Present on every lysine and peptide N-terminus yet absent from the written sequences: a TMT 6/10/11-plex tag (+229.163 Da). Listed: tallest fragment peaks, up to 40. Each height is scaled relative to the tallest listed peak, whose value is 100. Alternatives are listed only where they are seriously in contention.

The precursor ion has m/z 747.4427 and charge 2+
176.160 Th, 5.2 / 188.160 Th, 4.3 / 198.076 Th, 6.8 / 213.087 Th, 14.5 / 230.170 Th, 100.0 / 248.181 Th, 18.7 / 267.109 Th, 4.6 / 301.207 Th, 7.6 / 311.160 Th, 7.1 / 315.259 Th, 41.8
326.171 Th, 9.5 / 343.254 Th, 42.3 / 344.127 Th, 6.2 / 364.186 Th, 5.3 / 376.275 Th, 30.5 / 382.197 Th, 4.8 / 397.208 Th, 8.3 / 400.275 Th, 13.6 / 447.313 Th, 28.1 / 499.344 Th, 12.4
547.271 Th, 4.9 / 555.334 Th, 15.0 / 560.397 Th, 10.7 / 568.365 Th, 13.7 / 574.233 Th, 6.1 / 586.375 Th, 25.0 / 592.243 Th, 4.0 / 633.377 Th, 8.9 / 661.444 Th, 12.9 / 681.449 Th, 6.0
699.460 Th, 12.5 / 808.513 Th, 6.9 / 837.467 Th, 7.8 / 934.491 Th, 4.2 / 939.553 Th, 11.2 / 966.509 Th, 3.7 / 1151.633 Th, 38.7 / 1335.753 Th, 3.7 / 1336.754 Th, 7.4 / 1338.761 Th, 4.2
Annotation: 376.275 is y(1) +K, 447.313 is y(2) +A, 560.397 is y(3) +I, 661.444 is y(4) +T, 808.513 is y(5) +F, 939.553 is y(6) +M, 1151.633 is y(8) +PD, 343.254 is b(1) +I, 555.334 is b(3) +PD, 934.491 is b(6) +MFT, 315.259 is a(1), 213.087 is internal PD, 344.127 is internal PDM, 592.243 is internal PDMFT, 230.170 is whole tag
ID: IPDMFTIAK
ID confidence: firm, 99%
Also possible: none close
Precursor mass error: -1.4 ppm | Intensity explained: 63% | Cleavages seen: 7 of 8 | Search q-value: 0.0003 | From protein: Cubilin 2 (Cubn2, Q9VTP0) | Measured neutral mass: 1492.871 Da | Stretches of unproven order: P2-D3

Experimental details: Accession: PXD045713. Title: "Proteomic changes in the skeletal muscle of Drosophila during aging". The sample was sourced from Drosophila melanogaster. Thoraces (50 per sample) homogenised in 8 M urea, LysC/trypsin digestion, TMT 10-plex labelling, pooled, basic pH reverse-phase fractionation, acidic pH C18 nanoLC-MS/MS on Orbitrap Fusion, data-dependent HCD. The proteins underwent trypsin digestion. How were the spectra acquired? On Orbitrap Fusion, using HCD.